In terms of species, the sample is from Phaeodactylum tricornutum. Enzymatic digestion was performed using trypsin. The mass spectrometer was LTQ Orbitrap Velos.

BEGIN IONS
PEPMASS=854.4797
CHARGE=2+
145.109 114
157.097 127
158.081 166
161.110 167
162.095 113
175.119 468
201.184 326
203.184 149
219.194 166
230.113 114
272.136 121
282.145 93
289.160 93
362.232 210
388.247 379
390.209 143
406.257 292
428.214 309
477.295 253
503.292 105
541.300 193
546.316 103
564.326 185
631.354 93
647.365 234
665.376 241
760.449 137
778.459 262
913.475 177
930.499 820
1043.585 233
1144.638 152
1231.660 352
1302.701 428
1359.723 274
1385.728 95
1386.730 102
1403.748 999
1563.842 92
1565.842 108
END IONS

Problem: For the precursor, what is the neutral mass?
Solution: 1706.945 Da, the result of (m/z minus 1.00728) times 2.

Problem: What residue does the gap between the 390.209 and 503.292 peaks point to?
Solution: That is a gap of 113.083, so it matches leucine or isoleucine (L/I) (residue mass 113.084).

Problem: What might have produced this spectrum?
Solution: (itraq8)-TASTLPTTQITNR (prob. 0.99)

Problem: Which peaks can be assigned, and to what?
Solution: 930.499 -> y8+, 175.119 -> y1+, 1302.701 -> y12+, 1231.660 -> y11+, 428.214 -> internal PTTQ, 406.257 -> b1+, 778.459 -> b5+, 477.295 -> b2+, 665.376 -> b4+, 647.365 -> b4-H2O+, 1043.585 -> y9+, 541.300 -> internal PTTQI, 564.326 -> b3+, 913.475 -> y8-NH3+, 1144.638 -> y10+, 390.209 -> y3+, 760.449 -> b5-H2O+, 272.136 -> y2-NH3+, 230.113 -> internal TQ, 503.292 -> y4+, 546.316 -> b3-H2O+, 289.160 -> y2+, 631.354 -> y5+

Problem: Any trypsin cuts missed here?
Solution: None present.

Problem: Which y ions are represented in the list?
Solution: y1, y2, y3, y4, y5, y8, y9, y10, y11 and y12.

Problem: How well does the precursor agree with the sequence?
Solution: The computed m/z is 854.4808; the error is therefore -1.2 ppm.

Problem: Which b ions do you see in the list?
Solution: b1, b2, b3, b4 and b5.